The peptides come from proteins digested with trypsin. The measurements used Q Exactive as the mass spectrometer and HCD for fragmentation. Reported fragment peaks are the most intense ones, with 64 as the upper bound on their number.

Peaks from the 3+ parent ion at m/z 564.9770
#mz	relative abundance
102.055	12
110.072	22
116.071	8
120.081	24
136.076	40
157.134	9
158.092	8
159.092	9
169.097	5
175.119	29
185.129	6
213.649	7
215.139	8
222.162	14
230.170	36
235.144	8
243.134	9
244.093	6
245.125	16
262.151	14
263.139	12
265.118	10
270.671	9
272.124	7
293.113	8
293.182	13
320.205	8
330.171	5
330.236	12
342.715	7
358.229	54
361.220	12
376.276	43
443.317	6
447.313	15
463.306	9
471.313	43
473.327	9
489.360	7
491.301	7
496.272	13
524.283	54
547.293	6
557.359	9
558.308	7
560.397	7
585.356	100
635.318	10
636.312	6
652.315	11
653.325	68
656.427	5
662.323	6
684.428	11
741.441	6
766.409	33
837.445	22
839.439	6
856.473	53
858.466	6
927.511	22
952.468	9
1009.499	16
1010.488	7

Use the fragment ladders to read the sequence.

The neutral mass is 1691.909 Da for the 3+ precursor at m/z 564.9770.

y ions read from the C-terminal end; the starting point is water plus a proton (19.018):
y1 175.119: +156.101 = R
y2 262.151: +87.032 = S
y3 361.220: +99.069 = V
y4 524.283: +163.063 = Y
y5 653.325: +129.042 = E
y6 766.409: +113.084 = L/I
y7 837.445: +71.036 = A
y8 952.468: +115.023 = a gap consistent with D
y9 1009.499: +57.031 = G
Remainder from the last y ion to MH+: 683.42 = unidentified residues

From the N-terminus, the b series, with one proton (1.007) as its origin:
b1 358.229: +357.222 = Q with the terminal +229.16
b2 471.313: +113.084 = L/I
b3 585.356: +114.043 = N
b4 684.428: +99.072 = V
b5 741.441: +57.013 = G
b6 856.473: +115.032 = a gap consistent with D
b7 927.511: +71.038 = A

Putting the steps together: [TMT6plex]-QLNVG[115.032 Da]ALEYVSR. This is not a full sequence. Mass does not tell L from I, so L stands for either.

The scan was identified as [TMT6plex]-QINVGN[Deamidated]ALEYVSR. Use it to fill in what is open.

N[Deamidated] weighs 115.027, for the gap of 115.032.
Whole peptide: calculated 1691.905 Da, measured 1691.909.

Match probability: 0.99
Annotation:
m/z 175.119: y1
m/z 262.151: y2
m/z 361.220: y3
m/z 524.283: y4
m/z 653.325: y5
m/z 766.409: y6
m/z 837.445: y7
m/z 952.468: y8
m/z 1009.499: y9
m/z 358.229: b1
m/z 471.313: b2
m/z 585.356: b3
m/z 684.428: b4
m/z 741.441: b5
m/z 856.473: b6
m/z 927.511: b7
m/z 158.092: y1-NH3
m/z 245.125: y2-NH3
m/z 635.318: y5-H2O
m/z 839.439: b6-NH3
m/z 330.236: a1
m/z 443.317: a2
m/z 557.359: a3
m/z 656.427: a4
m/z 157.134: int AL-CO
m/z 185.129: int AL
m/z 215.139: int LE-CO
m/z 235.144: int YV-CO
m/z 243.134: int LE
m/z 244.093: int GN[Deamidated]A
m/z 263.139: int YV
m/z 265.118: int EY-CO
m/z 272.124: int VGN[Deamidated]
m/z 293.113: int EY
m/z 102.055: imm(E)
m/z 136.076: imm(Y)
m/z 230.170: intact tag